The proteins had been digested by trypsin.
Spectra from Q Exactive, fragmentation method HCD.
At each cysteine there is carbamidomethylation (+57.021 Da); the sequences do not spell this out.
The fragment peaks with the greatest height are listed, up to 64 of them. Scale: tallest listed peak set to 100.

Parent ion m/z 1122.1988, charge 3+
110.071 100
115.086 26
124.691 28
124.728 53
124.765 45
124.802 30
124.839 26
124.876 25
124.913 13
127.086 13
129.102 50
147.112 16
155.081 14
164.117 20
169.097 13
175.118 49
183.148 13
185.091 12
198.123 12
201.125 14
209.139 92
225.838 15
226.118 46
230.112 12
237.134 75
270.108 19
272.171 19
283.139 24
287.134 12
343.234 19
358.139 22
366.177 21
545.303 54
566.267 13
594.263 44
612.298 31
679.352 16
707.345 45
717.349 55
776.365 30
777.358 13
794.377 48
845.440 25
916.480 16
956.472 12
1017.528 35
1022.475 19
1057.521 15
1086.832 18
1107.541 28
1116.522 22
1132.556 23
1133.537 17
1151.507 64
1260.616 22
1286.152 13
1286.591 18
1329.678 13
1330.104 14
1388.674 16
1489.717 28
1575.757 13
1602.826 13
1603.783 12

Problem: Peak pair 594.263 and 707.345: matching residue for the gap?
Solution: Delta = 113.082; match: leucine or isoleucine (L/I) (residue mass 113.084).

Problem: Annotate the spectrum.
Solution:
110.071 immonium H
175.118 y1
185.091 int SP
198.123 int PQ-28
209.139 a2
226.118 int PQ
230.112 int TQ
237.134 b2
283.139 int PQG
287.134 y2-17
545.303 y4
566.267 a6
594.263 b6
612.298 int PQGTLD
679.352 a7
707.345 b7
717.349 y6
776.365 b8-18
777.358 b8-17
794.377 b8
845.440 y7
916.480 y8
1017.528 y9
1022.475 b10
1107.541 y20^2
1116.522 precursor-17^3
1132.556 y10
1151.507 b11
1260.616 y11
1388.674 y12
1489.717 y13

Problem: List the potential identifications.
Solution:
- HVGNGEISPMEPQGTLDITQQDTAKGDQLER: 0.99

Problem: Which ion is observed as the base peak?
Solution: Peak m/z 110.071 -> immonium H: the immonium ion of histidine.

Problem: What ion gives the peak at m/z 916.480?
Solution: The peak at m/z 916.480 is the ion y8, which here means the last 8 residues (AKGDQLER), charge 1+.

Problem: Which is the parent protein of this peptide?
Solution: AT-rich interactive domain-containing protein 2 (ARID2, Q68CP9), residues 1384 to 1414.